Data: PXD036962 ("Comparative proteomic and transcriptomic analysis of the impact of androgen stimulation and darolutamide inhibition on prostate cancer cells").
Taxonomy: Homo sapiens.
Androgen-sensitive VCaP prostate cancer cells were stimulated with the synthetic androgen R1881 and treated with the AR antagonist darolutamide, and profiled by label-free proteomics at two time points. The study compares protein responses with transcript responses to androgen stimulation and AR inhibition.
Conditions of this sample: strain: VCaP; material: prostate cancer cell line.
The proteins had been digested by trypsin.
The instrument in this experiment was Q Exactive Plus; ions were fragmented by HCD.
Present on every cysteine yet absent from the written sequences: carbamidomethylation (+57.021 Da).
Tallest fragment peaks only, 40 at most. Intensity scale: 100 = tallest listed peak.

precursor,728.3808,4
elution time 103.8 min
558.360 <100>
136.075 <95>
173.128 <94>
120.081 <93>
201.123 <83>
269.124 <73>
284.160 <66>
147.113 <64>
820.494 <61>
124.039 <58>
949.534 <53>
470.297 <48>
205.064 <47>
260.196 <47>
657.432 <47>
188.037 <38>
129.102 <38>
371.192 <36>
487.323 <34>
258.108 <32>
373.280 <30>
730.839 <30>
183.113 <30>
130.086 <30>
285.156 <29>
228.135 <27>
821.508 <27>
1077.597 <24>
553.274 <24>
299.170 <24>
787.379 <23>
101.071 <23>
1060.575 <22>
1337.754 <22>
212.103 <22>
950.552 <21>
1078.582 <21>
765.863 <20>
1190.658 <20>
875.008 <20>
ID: no peptide assigned
Precursor neutral mass: 2909.494 Da